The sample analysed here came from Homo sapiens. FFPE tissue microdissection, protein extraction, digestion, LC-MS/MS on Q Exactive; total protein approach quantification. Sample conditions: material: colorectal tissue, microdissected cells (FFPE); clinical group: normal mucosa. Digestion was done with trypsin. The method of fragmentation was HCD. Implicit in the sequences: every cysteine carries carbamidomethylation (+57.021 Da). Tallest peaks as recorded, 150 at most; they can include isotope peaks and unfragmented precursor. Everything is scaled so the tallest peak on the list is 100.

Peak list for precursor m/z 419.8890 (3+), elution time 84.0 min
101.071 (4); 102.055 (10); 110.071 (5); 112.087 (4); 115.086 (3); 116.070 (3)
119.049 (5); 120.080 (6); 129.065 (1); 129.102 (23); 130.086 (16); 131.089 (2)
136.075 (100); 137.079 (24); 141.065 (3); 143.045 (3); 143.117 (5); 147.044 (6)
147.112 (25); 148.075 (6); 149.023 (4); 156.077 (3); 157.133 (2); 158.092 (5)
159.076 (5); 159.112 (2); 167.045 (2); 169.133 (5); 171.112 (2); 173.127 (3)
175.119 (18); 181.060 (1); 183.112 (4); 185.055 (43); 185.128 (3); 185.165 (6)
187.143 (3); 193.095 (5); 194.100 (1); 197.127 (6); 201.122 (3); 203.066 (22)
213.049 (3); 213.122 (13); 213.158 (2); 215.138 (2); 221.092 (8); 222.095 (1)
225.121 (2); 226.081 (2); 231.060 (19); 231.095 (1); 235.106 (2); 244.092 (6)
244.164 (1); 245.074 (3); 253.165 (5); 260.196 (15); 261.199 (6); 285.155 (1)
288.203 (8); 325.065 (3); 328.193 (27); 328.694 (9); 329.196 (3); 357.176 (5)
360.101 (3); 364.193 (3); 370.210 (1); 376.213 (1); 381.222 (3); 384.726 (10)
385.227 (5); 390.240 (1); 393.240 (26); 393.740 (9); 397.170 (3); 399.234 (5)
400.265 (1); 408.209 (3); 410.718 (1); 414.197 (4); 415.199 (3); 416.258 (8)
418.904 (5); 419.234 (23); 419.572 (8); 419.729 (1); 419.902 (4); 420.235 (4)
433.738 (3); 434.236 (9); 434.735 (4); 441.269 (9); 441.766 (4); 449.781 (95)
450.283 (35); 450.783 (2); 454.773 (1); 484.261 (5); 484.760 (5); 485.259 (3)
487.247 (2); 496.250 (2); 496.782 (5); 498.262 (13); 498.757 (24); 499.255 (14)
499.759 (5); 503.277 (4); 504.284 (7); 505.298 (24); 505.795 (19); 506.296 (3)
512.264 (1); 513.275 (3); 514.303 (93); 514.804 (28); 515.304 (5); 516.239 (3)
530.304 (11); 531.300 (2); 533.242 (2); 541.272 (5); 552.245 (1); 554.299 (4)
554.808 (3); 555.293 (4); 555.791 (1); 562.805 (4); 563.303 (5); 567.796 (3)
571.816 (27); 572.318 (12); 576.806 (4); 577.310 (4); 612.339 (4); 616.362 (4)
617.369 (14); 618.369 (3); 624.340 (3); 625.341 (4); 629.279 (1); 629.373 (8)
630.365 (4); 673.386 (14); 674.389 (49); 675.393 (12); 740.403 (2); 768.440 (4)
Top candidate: DDELRVNQLR
ID confidence: 99%
Could also be: none
Chemical formula: C51H88N18O19; Monoisotopic mass: 1256.6473 Da; Mass error: -1.7 ppm; Explained intensity: 41%; Protein match: GDP-Man:Man(3)GlcNAc(2)-PP-Dol alpha-1,2-mannosyltransferase (ALG11, Q2TAA5); Measured neutral mass: 1256.645 Da; Order not shown by the fragments: none
What each peak is:
* 449.781 = y7++
* 514.303 = y8++
* 450.283 = y7++ isotope
* 514.804 = y8++ isotope
* 571.816 = y9++
* 393.240 = y6++
* 505.298 = y8-H2O++
* 203.066 = a2+
* 505.795 = y8-H2O++ isotope
* 231.060 = b2+
* 175.119 = y1+
* 572.318 = y9++ isotope
* 530.304 = y4+
* 102.055 = E immonium
* 384.726 = y6-NH3++
* 441.269 = y7-NH3++
* 393.740 = y6++ isotope
* 416.258 = y3+
* 288.203 = y2+
* 629.373 = y5+
* 399.234 = y3-NH3+
* 158.092 = y1-NH3+
* 515.304 = y8++ 2nd isotope
* 563.303 = y9-NH3++
* 385.227 = y6-NH3++ isotope
* 612.339 = y5-NH3+
* 101.071 = Q immonium
* 112.087 = R-NH3 immonium
* 562.805 = y9-H2O++
* 768.440 = y6-NH3+
* 360.101 = b3+
* 506.296 = y8-H2O++ 2nd isotope
* 513.275 = y4-NH3+
* 213.049 = b2-H2O+
* 450.783 = y7++ 2nd isotope